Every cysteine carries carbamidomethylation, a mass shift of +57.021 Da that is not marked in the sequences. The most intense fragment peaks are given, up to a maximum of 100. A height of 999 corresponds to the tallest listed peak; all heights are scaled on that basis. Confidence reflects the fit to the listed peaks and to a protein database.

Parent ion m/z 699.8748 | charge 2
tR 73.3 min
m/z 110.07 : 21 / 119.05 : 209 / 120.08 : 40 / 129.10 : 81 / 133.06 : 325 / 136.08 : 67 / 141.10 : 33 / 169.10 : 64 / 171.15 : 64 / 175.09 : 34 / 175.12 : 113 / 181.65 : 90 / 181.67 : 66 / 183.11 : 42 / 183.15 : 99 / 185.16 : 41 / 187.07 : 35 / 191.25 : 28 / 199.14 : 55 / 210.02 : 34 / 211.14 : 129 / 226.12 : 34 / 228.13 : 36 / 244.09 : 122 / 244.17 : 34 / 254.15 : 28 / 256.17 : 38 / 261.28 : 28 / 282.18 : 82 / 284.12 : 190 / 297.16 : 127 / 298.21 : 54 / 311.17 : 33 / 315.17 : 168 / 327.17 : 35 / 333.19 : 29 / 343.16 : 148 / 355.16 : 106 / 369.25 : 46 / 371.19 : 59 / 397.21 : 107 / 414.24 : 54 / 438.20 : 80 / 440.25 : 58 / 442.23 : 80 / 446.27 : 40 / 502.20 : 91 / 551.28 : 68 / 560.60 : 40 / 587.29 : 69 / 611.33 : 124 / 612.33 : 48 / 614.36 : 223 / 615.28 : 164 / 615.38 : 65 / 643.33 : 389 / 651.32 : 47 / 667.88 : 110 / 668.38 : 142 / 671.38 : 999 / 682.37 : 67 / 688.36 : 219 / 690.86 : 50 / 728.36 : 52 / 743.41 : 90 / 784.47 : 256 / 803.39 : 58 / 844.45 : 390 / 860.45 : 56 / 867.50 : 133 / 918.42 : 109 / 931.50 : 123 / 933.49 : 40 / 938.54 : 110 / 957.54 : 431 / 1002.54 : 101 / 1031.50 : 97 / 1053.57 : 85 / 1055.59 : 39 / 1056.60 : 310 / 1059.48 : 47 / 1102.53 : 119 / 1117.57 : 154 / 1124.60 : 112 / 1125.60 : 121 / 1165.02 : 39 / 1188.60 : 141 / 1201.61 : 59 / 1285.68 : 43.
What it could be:
  LPADAM[Oxidation]LPGATGLR [99%]
Molecular formula: C60H103N17O19S
Mass error: +1.0 ppm
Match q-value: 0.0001
From protein: Acyl-CoA dehydrogenase FadE7 (fadE7, P95208)
Taxon: Mycobacterium tuberculosis
Marked peaks: {"175.12": "y1", "446.27": "y4", "671.38": "y7", "784.47": "y8", "931.50": "y9", "1002.54": "y10", "1117.57": "y11", "1188.60": "y12", "643.33": "y13^2", "211.14": "b2", "282.18": "b3", "397.21": "b4", "615.28": "b6", "728.36": "b7", "867.50": "y9-CH4SO", "938.54": "y10-CH4SO", "1053.57": "y11-CH4SO", "1124.60": "y12-CH4SO", "611.33": "y13-CH4SO^2", "551.28": "b6-CH4SO", "183.15": "a2", "667.88": "p-CH4SO^2", "690.86": "p-H2O^2", "226.12": "int PGA", "284.12": "int PAD", "327.17": "int PGAT", "355.16": "int PADA", "502.20": "int PADAM[Oxidation]", "668.38": "p-CH4SO^2 iso1", "1125.60": "y12-CH4SO iso1"}
Probable co-eluting peptide: ADGVVITEPLAGTR, 2+, precursor 699.88. Ions: b2 187.07, b3 244.09, y3 333.19, b4 343.16, b5 442.23, y6 614.36, y7 743.41, y8 844.45, y9 957.54, y10 1056.60

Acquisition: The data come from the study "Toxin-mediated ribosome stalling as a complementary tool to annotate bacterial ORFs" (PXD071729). The biological source of the sample is Mycobacterium tuberculosis H37Rv. The digesting enzyme was trypsin. Acquisition was done on Orbitrap Eclipse.